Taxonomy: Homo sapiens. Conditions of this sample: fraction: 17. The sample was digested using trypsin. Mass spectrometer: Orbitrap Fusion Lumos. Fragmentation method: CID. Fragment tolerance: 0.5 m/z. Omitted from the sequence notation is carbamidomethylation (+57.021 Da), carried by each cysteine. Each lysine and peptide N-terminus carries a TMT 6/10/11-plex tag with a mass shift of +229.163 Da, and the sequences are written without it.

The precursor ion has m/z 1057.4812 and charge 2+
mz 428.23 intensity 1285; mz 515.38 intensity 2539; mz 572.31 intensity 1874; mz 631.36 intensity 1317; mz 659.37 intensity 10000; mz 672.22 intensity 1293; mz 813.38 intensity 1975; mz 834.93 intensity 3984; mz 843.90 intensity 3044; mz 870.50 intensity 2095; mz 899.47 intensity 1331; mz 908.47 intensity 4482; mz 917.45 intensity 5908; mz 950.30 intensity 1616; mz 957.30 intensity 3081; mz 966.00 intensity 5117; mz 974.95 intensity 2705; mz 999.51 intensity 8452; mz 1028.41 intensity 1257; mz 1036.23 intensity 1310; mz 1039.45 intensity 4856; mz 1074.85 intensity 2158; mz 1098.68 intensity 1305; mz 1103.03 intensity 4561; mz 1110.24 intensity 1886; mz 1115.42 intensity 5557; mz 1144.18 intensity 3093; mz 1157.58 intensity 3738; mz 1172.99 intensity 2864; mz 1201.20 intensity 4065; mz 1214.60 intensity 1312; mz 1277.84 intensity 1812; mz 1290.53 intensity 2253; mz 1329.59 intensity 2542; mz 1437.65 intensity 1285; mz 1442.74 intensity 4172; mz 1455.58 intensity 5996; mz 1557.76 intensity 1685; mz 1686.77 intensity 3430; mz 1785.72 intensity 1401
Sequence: VWGSPGGEGTGDLDEFDF (almost certain)
Mods: only the fixed ones | Calculated mass: 2112.9479 Da | Bond coverage: 13 of 17 | Order not shown by the fragments: P5-G6, G9-T10, F16-F18
Fragment matches: y3 (428.23) | b2 (515.38) | b3 (572.31) | a4 (631.36) | b4 (659.37) | y5 (672.22) | b6 (813.38) | b7 (870.50) | y8 (957.30) | b8 (999.51) | y10 (1115.42) | b10 (1157.58) | b11 (1214.60) | b12 (1329.59) | y14-H2O (1437.65) | b13 (1442.74) | y14 (1455.58) | b14 (1557.76) | b15 (1686.77) | y17 (1785.72)